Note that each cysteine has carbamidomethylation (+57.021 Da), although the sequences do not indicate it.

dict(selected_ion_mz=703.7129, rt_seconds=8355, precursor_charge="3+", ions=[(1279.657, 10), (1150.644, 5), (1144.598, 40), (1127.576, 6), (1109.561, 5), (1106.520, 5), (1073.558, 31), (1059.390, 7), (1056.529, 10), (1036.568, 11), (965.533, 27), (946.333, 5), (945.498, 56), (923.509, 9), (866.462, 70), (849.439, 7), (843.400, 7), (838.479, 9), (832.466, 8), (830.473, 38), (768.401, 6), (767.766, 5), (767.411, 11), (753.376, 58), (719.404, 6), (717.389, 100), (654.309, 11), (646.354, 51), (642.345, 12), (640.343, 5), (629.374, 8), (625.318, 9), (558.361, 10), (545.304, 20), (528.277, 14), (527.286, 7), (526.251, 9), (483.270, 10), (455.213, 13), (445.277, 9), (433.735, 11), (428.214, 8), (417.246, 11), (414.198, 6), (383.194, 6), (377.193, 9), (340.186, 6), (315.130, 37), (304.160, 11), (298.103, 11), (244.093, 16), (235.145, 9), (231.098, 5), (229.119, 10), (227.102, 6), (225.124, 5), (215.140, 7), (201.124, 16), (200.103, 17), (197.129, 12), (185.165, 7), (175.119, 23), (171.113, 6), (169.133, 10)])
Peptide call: VPELDAQLVAQDIATQIER
Reliability: confident
Close rivals: none
Modified residues: none
Formula: C91H153N25O32
Theoretical neutral mass: 2108.1113 Da
Precursor mass error: +2.6 ppm
Share of listed intensity explained: 78%
Bonds covered: 14 of 18
Protein's organism: Aquifex aeolicus
Fragment assignments: a(2) = 169.13, internal-VA = 171.11, y(1) = 175.12, b(2) = 197.13, internal-AQ = 200.10, internal-LD-CO = 201.12, internal-PE = 227.10, internal-LD = 229.12, internal-QD = 244.09, y(2) = 304.16, internal-DAQ = 315.13, internal-PEL = 340.19, internal-VAQD = 414.20, y(3) = 417.25, internal-LDAQ = 428.21, internal-PELD = 455.21, internal-PELDA = 526.25, y(4)-NH3 = 528.28, y(4) = 545.30, b(6) = 625.32, y(5) = 646.35, internal-PELDAQ = 654.31, y(6) = 717.39, b(7) = 753.38, y(7) = 830.47, b(8)-NH3 = 849.44, b(8) = 866.46, y(8) = 945.50, b(9) = 965.53, b(10) = 1036.57, y(9)-NH3 = 1056.53, y(9) = 1073.56, y(10)-NH3 = 1127.58, y(10) = 1144.60, b(12) = 1279.66

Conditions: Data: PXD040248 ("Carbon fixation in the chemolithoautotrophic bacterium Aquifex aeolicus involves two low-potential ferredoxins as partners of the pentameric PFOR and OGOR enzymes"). Sample species: Aquifex aeolicus. Recorded for this sample: strain: VF5; material: cells; medium: SME mineral medium with H2/CO2 and thiosulfate; time: late exponential phase; extract: soluble fraction. Enzymatic digestion was performed using trypsin. Fragmentation was carried out by HCD, with Q Exactive as the instrument.